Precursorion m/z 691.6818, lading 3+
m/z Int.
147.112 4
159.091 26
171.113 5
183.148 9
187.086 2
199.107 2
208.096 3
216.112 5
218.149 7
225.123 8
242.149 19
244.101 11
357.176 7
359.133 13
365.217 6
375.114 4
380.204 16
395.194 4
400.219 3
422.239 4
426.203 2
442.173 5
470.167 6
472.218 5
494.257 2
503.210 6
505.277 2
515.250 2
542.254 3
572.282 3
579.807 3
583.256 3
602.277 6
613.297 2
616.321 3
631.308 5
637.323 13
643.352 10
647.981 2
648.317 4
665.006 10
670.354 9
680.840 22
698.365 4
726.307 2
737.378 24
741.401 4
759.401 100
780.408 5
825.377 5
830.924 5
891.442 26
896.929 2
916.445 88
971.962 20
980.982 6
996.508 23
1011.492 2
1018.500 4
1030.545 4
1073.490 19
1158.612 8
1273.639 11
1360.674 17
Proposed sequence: LQDGWLSN[Deamidated]GDKVPPAEFAK
How sure: high, 99%
Modifications: deamidation on N8
Chemical formula: C94H141N23O30
Calculated mass: 2072.0215 Da
Share of listed intensity explained: 65%
Bond coverage: 11 of 18
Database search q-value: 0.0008
From protein: Peptidyl-prolyl cis-trans isomerase (At1g26550, A0A178WE75)
Species: Arabidopsis thaliana
Measured neutral mass: 2072.024 Da
Stretches of unproven order: L1-Q2, G4-W5, G9-V12, P13-A15
Matched peaks: 759.40 -> y7; 916.45 -> y17²⁺; 159.09 -> Imm-W; 737.38 -> y14²⁺; 680.84 -> y13²⁺; 971.96 -> y18-NH3²⁺; 242.15 -> b2; 1360.67 -> y13; 380.20 -> y7²⁺; 637.32 -> y12²⁺; 359.13 -> internal DGW; 1273.64 -> y12; 225.12 -> b2-NH3; 1158.61 -> y11; 218.15 -> y2; 357.18 -> b3; 365.22 -> y3; 472.22 -> internal DGWL; 375.11 -> internal SN[Deamidated]GD; 147.11 -> y1; 395.19 -> internal PPAE; 579.81 -> y11²⁺; 400.22 -> internal GDKV; 613.30 -> internal PPAEFA; 494.26 -> y4

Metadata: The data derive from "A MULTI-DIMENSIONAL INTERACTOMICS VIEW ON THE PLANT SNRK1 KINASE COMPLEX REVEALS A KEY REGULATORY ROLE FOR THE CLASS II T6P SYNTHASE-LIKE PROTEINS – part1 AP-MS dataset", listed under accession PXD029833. Origin (species): Arabidopsis thaliana. Proteins were subjected to digestion with trypsin.